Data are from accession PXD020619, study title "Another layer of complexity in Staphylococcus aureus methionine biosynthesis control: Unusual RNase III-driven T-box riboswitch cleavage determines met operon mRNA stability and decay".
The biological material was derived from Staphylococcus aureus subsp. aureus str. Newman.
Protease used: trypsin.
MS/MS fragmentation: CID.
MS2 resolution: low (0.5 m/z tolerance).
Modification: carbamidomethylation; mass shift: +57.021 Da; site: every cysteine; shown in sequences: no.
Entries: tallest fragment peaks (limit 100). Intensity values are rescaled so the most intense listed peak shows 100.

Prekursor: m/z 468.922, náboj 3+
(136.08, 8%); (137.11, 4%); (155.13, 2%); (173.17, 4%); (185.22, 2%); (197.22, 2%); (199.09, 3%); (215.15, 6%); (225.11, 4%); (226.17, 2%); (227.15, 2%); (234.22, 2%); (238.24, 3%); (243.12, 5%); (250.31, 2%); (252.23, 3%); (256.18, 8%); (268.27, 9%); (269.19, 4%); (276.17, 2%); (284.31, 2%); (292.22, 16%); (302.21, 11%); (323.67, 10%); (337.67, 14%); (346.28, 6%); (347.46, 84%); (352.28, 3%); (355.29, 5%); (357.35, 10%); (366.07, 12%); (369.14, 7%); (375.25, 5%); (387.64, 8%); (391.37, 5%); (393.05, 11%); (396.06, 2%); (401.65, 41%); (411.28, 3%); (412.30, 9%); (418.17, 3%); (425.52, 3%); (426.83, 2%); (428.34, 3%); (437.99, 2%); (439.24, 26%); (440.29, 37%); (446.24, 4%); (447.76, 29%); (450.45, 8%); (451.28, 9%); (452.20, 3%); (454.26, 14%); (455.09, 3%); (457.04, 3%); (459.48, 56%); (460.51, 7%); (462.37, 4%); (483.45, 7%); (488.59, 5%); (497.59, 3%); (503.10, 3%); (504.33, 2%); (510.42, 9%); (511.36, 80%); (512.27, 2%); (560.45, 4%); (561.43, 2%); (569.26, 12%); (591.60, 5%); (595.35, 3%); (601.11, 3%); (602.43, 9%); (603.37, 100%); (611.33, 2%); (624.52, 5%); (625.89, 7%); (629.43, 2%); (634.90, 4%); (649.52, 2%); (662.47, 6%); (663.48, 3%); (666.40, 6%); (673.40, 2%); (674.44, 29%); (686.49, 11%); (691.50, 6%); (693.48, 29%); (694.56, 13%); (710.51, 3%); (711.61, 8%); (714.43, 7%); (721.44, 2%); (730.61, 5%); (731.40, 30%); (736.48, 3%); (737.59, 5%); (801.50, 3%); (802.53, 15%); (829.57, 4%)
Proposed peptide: K(+8.01)FGAVYQYGDIK(+8.01)
Confidence: 99%
Runners-up: none found
Modified residues: a heavy SILAC label on K1 and a heavy SILAC label on K12 | Formula: C54[13C]12H97N11[15N]4O18 | Theoretical neutral mass: 1403.7420 Da | Bonds covered: 8 of 11 | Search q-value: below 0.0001 | Protein: Thioredoxin reductase (trxB, P66010) | Observed mass: 1403.744 Da | Order not fixed by the main ion series: F2-A4, G9-D10
Peak identities:
ion	m/z
y1+	155.13
y2+	268.27
y4+	440.29
y5+	603.37
y5++	302.21
y6+	731.40
y7++	447.76
y11++	634.90
b4+	412.30
b5+	511.36
b6+	674.44
b6++	337.67
b7+	802.53
b7++	401.65
b10++	569.26
y6-H2O++	357.35
Imm-Y	136.08
b5+ iso1	512.27